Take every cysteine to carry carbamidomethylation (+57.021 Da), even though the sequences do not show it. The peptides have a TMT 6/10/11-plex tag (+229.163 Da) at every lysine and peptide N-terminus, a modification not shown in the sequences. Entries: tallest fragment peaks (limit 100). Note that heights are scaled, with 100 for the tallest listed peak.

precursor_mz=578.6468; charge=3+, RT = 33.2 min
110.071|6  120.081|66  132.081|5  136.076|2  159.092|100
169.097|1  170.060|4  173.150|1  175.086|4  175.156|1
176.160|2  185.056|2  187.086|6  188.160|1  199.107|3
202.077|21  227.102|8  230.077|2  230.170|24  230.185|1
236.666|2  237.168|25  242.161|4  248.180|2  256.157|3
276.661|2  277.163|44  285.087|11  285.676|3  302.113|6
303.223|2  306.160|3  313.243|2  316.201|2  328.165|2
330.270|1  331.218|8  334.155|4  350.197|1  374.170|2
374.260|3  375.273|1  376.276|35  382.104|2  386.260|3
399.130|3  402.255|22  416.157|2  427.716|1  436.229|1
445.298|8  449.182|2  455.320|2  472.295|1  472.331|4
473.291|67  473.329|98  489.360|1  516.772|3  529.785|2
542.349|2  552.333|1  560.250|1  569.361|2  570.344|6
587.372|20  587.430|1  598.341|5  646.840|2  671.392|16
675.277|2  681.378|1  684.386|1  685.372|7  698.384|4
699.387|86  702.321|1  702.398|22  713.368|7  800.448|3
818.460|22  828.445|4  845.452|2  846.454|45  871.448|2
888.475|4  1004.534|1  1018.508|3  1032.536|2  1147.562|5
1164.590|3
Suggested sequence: TAAPEFWDNPK [99%]
Mods: only the fixed ones
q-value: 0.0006
Order not fixed by the main ion series: none
Fragment ions:
ion	m/z
y1	376.276
y2	473.329
y2(2+)	237.168
y3	587.372
y4	702.398
y5	888.475
y7	1164.590
b1	331.218
b2	402.255
b3	473.291
b4	570.344
b5	699.387
b6	846.454
b7	1032.536
b8	1147.562
y2-18	455.320
y3-18	569.361
y3-17(2+)	285.676
y4-18	684.386
y4-17	685.372
y5-17	871.448
y5-17(2+)	436.229
b4-18	552.333
b5-18	681.378
b6-18	828.445
a1	303.223
a2	374.260
a3	445.298
a4	542.349
a5	671.392
a6	818.460
a7	1004.534
int. AP	169.097
int. PE-28	199.107
int. PE	227.102
int. DN	230.077
int. WD	302.113
int. FW-28	306.160
int. FW	334.155
int. PEF	374.170
int. WDN	416.157
int. FWD	449.182
int. PEFW	560.250
int. PEFWD	675.277
Imm-F	120.081
Imm-W	159.092
tag ion	230.170

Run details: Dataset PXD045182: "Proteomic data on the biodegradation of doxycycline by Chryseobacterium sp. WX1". The specimen is from Chryseobacterium sp. P567. The sample: strain: WX1; material: cells; time: 24 h; medium: doxycycline degradation medium. The protease used was trypsin. Fragmentation by HCD; spectra measured on Orbitrap Exploris 480.